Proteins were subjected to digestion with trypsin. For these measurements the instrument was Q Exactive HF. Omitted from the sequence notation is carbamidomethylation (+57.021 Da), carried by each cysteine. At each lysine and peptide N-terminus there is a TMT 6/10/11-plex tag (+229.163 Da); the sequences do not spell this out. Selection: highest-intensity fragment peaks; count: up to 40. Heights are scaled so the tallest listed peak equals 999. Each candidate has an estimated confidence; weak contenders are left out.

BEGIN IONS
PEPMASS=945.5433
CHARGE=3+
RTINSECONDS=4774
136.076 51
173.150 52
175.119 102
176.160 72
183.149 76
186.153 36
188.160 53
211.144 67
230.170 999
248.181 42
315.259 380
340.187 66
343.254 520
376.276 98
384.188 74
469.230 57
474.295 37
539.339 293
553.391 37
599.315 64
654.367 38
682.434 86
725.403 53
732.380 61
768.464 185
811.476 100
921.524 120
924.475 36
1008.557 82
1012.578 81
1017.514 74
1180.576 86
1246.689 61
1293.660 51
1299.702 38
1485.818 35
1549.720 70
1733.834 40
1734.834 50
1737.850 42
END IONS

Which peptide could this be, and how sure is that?
LPLEEPYLDGLKSPVADYK (very strong)

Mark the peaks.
[(136.08, "imm Y"), (183.15, "internal PL-CO"), (211.14, "internal PL"), (230.17, "whole tag"), (315.26, "a1+"), (340.19, "internal PLE"), (343.25, "b1+"), (376.28, "y1+"), (469.23, "internal PLEE"), (539.34, "y2+"), (553.39, "b3+"), (654.37, "y3+"), (682.43, "b4+"), (725.40, "y4+"), (768.46, "y10++"), (811.48, "b5+"), (921.52, "y6+"), (1008.56, "y7+"), (1012.58, "y14++"), (1246.69, "y18++"), (1299.70, "b9+")]
Likely also present: LMEEVDAYIPTPER/2 at m/z 946.49, with y1+ 175.12, b2+ 474.30, y5+ 599.32, b4+ 732.38, b7+ 1017.51, b8+ 1180.58, b9+ 1293.66, y13+ 1549.72